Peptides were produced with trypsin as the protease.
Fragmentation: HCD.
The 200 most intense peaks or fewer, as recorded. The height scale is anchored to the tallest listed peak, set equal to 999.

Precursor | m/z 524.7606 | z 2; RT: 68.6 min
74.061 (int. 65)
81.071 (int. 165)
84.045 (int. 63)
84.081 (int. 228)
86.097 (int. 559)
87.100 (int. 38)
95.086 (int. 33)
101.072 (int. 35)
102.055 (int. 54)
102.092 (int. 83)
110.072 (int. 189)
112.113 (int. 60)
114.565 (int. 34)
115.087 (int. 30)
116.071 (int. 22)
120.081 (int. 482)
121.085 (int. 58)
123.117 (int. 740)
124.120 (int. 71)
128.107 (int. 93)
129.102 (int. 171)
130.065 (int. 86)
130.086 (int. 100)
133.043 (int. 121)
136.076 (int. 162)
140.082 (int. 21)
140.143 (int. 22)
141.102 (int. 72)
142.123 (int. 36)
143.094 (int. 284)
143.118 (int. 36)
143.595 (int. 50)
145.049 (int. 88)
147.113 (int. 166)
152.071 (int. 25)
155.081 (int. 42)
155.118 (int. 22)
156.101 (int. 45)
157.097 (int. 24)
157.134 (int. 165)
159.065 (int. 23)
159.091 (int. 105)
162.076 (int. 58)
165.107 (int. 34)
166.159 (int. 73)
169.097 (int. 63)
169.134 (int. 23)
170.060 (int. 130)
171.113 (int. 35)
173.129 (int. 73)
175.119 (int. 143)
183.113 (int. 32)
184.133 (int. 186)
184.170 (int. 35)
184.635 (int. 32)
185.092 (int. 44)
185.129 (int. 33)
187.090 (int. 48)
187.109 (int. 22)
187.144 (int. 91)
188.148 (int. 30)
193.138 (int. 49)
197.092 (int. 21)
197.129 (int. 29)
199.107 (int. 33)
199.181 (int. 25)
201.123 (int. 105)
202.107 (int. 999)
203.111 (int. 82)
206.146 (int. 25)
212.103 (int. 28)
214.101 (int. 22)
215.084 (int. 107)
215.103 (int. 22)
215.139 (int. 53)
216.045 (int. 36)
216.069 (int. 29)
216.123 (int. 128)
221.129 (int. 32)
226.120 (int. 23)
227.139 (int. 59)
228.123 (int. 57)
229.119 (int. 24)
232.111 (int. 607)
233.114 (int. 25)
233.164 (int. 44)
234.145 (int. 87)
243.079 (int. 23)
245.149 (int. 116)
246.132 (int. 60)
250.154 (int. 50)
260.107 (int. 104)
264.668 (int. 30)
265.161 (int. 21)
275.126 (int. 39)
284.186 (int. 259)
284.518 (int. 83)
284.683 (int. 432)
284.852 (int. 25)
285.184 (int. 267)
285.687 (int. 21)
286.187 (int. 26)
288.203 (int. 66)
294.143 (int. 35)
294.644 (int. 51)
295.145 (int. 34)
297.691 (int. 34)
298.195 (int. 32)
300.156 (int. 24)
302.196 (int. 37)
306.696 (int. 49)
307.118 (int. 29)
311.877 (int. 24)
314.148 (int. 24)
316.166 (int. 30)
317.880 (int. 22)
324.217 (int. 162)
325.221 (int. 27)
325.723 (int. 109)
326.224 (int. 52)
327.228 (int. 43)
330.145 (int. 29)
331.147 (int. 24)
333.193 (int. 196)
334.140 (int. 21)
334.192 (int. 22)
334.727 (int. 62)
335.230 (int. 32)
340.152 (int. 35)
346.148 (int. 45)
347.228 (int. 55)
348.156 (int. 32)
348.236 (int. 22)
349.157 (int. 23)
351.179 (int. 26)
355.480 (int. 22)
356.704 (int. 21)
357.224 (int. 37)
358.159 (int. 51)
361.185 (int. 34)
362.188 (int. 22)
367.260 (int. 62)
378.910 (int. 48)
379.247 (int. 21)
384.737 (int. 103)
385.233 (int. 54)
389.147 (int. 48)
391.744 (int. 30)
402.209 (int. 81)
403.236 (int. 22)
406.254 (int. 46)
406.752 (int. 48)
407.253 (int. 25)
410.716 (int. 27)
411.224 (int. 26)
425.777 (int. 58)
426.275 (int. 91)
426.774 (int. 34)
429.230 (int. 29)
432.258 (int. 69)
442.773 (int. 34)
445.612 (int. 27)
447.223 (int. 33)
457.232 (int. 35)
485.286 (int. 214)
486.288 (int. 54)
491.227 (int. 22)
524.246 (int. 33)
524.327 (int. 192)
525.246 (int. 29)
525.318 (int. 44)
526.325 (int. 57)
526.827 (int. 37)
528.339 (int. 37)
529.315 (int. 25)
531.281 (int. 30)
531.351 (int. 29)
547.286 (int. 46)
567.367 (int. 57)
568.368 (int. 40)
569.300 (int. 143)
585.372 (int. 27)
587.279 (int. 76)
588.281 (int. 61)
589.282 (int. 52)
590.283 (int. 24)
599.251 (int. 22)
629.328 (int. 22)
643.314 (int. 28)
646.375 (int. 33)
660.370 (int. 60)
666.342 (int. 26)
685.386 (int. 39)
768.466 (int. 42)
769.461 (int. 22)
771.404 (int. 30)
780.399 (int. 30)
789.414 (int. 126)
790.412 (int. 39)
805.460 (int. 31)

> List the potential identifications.
C[Carbamidomethyl]VELDVWK - 99%

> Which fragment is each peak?
- 147.113: y1
- 333.193: y2
- 432.258: y3
- 547.286: y4
- 660.370: y5
- 789.414: y6
- 260.107: b2
- 389.147: b3
- 129.102: y1-18
- 130.086: y1-17
- 316.166: y2-17
- 771.404: y6-18
- 599.251: b5-18
- 133.043: a1
- 232.111: a2
- 84.045: imm. E-18
- 84.081: imm. K-17
- 86.097: imm. L/I
- 102.055: imm. E
- 159.091: imm. W
- 87.100: imm. L/I M+1
- 233.114: a2 M+1
- 790.412: y6 M+1

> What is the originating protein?
1-phosphatidylinositol 4,5-bisphosphate phosphodiesterase beta-3 (Plcb3, P51432), residues 360 to 367.

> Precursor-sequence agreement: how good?
Calc. m/z 524.7602, error +0.7 ppm.

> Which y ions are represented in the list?
y1, y2, y3, y4, y5 and y6.

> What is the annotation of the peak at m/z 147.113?
mz=147.113; ion=y1; description=the last residue (K), charge 1+